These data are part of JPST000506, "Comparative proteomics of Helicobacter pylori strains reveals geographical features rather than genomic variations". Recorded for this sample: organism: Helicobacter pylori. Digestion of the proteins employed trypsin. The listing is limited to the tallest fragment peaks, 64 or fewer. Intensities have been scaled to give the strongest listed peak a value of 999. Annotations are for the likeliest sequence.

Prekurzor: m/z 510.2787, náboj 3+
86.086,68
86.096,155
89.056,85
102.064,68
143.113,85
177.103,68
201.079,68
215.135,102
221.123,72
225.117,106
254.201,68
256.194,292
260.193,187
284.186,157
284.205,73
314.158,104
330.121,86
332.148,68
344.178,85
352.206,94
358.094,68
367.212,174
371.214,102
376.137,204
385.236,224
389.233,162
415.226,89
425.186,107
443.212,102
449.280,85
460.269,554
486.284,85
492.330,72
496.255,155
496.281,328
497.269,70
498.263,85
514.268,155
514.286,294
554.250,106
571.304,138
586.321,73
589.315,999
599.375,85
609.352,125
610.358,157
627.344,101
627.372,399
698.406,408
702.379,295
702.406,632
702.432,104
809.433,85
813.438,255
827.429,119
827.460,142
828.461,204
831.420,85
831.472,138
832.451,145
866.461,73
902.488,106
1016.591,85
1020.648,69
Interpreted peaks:
86.096 immonium L/I
260.193 y2
344.178 int(LTE)
389.233 y3
443.212 int(ELAE)
460.269 y4
496.281 b4-H2O
514.286 b4
571.304 y5-H2O
589.315 y5
599.375 a5
609.352 b5-H2O
627.372 b5
698.406 b6
702.406 y6
809.433 b7-H2O
813.438 y7-H2O
827.460 b7
902.488 y8
Putative IDs:
1. (+57.02)-LLTELAELEAEIK (speculative)
2. (+57.02)-LLTELAEIEAEIK (speculative)
The I/L forms fit the peaks equally well.
Measured neutral mass: 1527.814 Da